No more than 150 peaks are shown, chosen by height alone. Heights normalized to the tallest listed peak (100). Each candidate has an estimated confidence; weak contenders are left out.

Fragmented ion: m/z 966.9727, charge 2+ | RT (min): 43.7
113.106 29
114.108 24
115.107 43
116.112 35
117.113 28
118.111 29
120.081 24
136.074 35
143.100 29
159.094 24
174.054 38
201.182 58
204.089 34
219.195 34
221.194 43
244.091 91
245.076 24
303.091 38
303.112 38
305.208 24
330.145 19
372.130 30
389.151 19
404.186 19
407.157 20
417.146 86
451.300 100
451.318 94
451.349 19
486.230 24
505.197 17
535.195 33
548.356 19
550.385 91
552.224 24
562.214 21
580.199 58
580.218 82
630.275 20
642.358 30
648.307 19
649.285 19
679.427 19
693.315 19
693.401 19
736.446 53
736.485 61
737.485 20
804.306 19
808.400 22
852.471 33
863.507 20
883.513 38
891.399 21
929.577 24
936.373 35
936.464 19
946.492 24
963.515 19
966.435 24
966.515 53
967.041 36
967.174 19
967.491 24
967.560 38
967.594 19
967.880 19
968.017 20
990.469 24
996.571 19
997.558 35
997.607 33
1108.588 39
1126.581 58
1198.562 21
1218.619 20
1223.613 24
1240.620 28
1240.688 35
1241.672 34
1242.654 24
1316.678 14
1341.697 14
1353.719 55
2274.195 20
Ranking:
1. (+42.01)-MENYLNENFGEVK(+304.21) (99%)
PTMs: acetylation on the N-terminus and an iTRAQ 8-plex tag on K13; Molecular formula: C78[13C]7H129N20[15N]O28S; Bond coverage: 8 of 12; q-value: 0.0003; Protein: Calcium-transporting ATPase (Ahy_A07g033127, A0A445C8K9); Protein positions: 1-13; Species: Arachis hypogaea; Observed mass: 1931.931 Da
Matched peaks: 113.106 reporter ion | 114.108 reporter ion | 115.107 reporter ion | 116.112 reporter ion | 117.113 reporter ion | 118.111 reporter ion | 136.074 imm. Y | 389.151 a_3+ | 407.157 int. ENY | 417.146 b_3+ | 451.318 y_1+ | 550.385 y_2+ | 580.199 b_4+ | 679.427 y_3+ | 736.446 y_4+ | 883.513 y_5+ | 936.373 b_7+ | 997.558 y_6+ | 1108.588 y_7-H2O+ | 1223.613 y_8-NH3+ | 1353.719 y_9+

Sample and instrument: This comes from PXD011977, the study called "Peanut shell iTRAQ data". Biological source: Arachis hypogaea. Experimental condition: run type: fraction series; material: shell; extract: high-pH reversed-phase peptide fraction; itraq channels: mixed treatment conditions. Enzyme used for proteolysis: trypsin. Instrument for these spectra: TripleTOF 5600.